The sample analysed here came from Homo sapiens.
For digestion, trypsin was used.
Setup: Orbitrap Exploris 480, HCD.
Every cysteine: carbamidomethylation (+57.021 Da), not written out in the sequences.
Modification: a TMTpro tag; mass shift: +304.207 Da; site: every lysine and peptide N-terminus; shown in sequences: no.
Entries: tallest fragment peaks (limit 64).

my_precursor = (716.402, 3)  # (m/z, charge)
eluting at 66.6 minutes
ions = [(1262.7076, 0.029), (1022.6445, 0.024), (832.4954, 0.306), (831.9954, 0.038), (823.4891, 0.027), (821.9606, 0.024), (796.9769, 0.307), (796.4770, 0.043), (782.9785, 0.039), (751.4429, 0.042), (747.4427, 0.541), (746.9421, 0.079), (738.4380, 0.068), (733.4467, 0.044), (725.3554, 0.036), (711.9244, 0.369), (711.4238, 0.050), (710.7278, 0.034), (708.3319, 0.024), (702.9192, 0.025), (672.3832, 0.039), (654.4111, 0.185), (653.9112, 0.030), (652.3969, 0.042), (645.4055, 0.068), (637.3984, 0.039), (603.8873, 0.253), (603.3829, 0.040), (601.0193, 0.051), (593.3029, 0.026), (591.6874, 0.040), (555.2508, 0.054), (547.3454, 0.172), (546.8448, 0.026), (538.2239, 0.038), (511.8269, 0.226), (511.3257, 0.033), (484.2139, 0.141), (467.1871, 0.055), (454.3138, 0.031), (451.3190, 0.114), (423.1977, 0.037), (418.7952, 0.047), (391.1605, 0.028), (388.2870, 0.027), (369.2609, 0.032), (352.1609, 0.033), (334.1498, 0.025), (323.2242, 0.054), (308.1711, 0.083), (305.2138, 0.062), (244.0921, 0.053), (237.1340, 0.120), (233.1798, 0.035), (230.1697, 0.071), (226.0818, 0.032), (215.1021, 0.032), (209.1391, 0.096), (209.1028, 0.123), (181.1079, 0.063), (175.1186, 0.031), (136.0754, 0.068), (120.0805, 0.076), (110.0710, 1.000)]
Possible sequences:
1) KVADALTNAVAHVDD | 99%
PTMs: only the fixed ones | Calculated mass: 2146.1879 Da | Share of listed intensity explained: 50% | Bond coverage: 9 of 14 | Source protein: Hemoglobin subunit alpha (HBA1, P69905) | Termini: one end was not made by the enzyme | Order not fixed by the main ion series: N8-V10, H12-D15
Fragment ions: immonium H 110.07 | b(6)++ 603.89 | b(4)++ 511.83 | b(7)++ 654.41 | b(5)++ 547.35 | internal AH 209.10 | internal HV 237.13 | internal HV-CO 209.14 | internal VAH 308.17 | b(7)-H2O++ 645.41 | b(9)-NH3++ 738.44 | internal AH-CO 181.11 | cleaved tag 305.21 | y(4)-H2O 467.19 | b(2)++ 418.80 | b(10)++ 796.48 | y(5)-H2O 538.22 | b(11)++ 832.00 | internal AHVD 423.20 | prec-NH3+++ 710.73 | internal HVD 352.16 | b(1)++ 369.26 | internal VD 215.10 | b(3)++ 454.31 | b(11)-NH3++ 823.49 | b(8)-NH3++ 702.92 | b(4) 1022.64 | y(7)-H2O 708.33